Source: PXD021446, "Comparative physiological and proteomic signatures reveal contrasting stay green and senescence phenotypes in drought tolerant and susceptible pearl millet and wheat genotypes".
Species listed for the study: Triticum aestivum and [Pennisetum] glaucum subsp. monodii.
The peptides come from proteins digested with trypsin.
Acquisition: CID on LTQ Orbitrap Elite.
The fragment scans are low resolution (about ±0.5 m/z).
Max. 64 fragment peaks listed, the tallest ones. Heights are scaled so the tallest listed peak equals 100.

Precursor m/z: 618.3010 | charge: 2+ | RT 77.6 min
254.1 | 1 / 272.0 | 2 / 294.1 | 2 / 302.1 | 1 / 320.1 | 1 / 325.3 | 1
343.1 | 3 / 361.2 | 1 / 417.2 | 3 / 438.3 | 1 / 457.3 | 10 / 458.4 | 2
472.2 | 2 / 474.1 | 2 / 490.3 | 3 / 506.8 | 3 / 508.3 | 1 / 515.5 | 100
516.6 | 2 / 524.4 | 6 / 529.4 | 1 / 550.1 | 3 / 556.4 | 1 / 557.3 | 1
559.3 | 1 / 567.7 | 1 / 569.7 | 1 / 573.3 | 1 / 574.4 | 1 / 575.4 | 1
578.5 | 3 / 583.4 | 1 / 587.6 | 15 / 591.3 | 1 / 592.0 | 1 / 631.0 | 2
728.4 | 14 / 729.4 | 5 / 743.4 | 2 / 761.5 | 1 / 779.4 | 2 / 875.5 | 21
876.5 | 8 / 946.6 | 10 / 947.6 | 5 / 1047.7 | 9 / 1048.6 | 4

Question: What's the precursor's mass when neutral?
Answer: It comes to 1234.587 Da, via (m/z − 1.00728) × 2.

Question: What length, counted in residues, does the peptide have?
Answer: Length: 11 residues.

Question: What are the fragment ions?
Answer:
294.1: y2 +FK
457.3: y3 +Y
556.4: y4 +V
728.4: y6 +DG
875.5: y7 +F
946.6: y8 +A
1047.7: y9 +T
524.4: y9++
508.3: b5
779.4: b8 +DGV
515.5: y9-H2O++
343.1: b4-H2O
490.3: b5-H2O
458.4: y3 isotope
729.4: y6 isotope
876.5: y7 isotope
947.6: y8 isotope
1048.6: y9 isotope

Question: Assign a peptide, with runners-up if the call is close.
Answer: {"TSTAFDGVYFK": 0.99}

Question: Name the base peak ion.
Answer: Ion y9-H2O++ is the peak at m/z 515.5: the last 9 residues (TAFDGVYFK), charge 2+ after loss of water.

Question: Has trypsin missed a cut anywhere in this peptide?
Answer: It has none.

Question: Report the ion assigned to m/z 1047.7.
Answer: m/z 1047.7 is assigned as y9, that is, the last 9 residues (TAFDGVYFK), charge 1+.

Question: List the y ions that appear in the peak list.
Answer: y2, y3, y4, y6, y7, y8 and y9.